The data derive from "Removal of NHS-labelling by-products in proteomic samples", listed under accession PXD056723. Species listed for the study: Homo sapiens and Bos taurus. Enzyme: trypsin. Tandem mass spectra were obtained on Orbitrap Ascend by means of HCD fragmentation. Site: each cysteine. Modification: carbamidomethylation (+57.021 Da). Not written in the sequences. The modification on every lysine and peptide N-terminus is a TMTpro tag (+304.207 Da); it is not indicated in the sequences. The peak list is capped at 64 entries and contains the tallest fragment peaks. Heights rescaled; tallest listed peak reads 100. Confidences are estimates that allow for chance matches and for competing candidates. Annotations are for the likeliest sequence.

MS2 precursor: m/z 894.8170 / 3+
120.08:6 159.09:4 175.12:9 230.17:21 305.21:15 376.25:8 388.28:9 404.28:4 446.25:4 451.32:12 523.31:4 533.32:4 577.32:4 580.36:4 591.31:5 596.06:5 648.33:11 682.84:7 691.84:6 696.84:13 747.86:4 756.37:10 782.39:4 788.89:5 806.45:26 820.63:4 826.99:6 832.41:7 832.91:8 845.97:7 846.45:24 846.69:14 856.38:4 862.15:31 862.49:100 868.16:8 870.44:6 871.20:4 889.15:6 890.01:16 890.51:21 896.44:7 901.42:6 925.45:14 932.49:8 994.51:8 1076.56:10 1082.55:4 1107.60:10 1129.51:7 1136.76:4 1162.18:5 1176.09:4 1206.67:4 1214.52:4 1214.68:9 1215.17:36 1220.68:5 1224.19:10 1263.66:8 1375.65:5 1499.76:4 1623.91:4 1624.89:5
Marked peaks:
m/z 451.32: y1 +K
m/z 580.36: y2 +E
m/z 806.45: y4 +PE
m/z 376.25: b1 +A
m/z 523.31: b2 +F
m/z 994.51: b7
m/z 1107.60: b8 +I
m/z 1220.68: b9 +L
m/z 826.99: b10++ +K
m/z 932.49: y6-H3PO4
m/z 890.01: b12-H3PO4++
m/z 862.15: parent-H3PO4+++
m/z 889.15: parent-NH3+++
m/z 120.08: immonium F
m/z 305.21: cleaved tag
m/z 890.51: b12-H3PO4++ isotope
Best match: AFGGEEVILKGS[Phospho]PEEK
Probability: 0.99
Mods: phosphorylation on S12
Molecular formula: C99[13C]21H196N21[15N]6O38P
Theoretical neutral mass: 2681.4499 Da
Error: -7.7 ppm
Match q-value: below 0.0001
Order taken from the database: G3-V7, G11-S12, P13-E14